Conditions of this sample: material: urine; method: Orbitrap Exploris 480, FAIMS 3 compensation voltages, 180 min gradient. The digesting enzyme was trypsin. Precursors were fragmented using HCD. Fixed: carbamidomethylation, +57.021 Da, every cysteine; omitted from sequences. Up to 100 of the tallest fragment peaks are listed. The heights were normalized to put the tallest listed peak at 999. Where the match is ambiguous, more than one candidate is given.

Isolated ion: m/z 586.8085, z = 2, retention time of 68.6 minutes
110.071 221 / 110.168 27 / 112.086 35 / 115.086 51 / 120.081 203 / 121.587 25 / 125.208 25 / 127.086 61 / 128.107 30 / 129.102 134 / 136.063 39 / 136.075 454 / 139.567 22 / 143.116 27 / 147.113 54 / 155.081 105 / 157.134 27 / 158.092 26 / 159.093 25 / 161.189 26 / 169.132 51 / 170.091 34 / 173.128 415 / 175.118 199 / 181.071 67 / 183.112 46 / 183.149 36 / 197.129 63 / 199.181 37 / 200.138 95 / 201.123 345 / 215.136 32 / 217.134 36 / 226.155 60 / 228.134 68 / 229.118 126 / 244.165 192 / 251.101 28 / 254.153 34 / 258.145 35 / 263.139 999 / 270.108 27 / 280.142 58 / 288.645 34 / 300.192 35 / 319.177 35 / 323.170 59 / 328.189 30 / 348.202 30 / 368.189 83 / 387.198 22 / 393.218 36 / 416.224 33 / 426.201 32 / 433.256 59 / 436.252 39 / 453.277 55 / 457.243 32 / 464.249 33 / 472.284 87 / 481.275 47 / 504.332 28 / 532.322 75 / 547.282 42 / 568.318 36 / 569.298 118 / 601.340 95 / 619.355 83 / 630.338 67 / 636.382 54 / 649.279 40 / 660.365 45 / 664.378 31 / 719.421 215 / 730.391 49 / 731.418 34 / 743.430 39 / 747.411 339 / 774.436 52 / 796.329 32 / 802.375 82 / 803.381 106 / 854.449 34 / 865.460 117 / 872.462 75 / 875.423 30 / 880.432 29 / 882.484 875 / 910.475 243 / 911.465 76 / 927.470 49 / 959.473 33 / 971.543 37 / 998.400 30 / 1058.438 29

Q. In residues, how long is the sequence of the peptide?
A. 9 residues.

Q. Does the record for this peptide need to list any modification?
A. None to report.

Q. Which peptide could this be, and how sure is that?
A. RIYVSQYPF (0.95)

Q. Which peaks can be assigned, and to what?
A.
* 263.139 = y(2)+
* 882.484 = a(7)+
* 136.075 = imm(Y)
* 747.411 = b(6)+
* 910.475 = b(7)+
* 719.421 = a(6)+
* 120.081 = imm(F)
* 601.340 = b(5)-H2O+
* 619.355 = b(5)+
* 532.322 = b(4)+
* 433.256 = b(3)+
* 730.391 = b(6)-NH3+
* 112.086 = imm(R-NH3)
* 416.224 = b(3)-NH3+
* 426.201 = y(3)+

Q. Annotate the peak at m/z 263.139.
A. Peak at m/z 263.139, assigned y(2)+: the last 2 residues (PF), charge 1+.

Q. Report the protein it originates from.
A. Fibulin-5 (FBLN5, Q9UBX5), residues 440 to 448.